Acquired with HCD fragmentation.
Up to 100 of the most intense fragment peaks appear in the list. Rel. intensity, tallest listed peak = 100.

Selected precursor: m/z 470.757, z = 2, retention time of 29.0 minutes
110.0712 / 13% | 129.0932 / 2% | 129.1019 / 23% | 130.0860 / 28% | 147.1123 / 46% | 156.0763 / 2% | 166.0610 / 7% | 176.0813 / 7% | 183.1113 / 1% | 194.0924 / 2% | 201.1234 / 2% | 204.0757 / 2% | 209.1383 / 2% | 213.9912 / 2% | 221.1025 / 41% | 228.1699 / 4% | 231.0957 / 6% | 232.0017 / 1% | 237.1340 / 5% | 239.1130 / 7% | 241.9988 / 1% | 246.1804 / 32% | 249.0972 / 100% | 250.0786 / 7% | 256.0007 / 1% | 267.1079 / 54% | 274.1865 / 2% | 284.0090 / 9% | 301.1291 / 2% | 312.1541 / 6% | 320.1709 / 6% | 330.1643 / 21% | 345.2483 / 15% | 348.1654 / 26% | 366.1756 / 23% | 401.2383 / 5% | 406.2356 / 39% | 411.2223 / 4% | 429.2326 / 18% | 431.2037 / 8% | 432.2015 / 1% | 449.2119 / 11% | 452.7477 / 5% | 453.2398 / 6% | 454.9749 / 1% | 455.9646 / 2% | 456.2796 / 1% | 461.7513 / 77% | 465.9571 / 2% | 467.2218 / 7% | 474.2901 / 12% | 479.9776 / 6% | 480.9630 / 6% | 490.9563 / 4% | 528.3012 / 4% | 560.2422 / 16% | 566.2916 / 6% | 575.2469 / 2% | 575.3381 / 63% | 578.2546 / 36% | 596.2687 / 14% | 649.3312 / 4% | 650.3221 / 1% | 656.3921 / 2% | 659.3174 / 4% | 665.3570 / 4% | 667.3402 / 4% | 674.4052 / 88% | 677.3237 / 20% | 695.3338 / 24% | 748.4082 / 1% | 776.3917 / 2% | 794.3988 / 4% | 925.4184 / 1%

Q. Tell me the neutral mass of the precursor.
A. Subtract 1.00728 from the m/z and multiply the result by 2: 939.499 Da.

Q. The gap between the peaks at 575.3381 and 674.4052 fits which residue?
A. Measured gap 99.0671 versus residue mass 99.0684: a match to valine (V).

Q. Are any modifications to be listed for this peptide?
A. No, nothing to report.

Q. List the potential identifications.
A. EHVTEVVK [confident, 99%]

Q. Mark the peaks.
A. 147.11 (y1); 246.18 (y2); 345.25 (y3); 474.29 (y4); 575.34 (y5); 674.41 (y6); 406.24 (y7++); 267.11 (b2); 366.18 (b3); 467.22 (b4); 596.27 (b5); 695.33 (b6); 794.40 (b7); 129.10 (y1-H2O); 130.09 (y1-NH3); 228.17 (y2-H2O); 456.28 (y4-H2O); 656.39 (y6-H2O); 249.10 (b2-H2O); 449.21 (b4-H2O); 578.25 (b5-H2O); 677.32 (b6-H2O); 776.39 (b7-H2O); 239.11 (a2); 667.34 (a6); 461.75 (p-H2O++); 183.11 (int. VT-H2O); 201.12 (int. VT); 209.14 (int. HV-CO); 231.10 (int. TE); 237.13 (int. HV); 312.15 (int. VTE-H2O); 330.16 (int. VTE); 429.23 (int. VTEV); 110.07 (imm(H))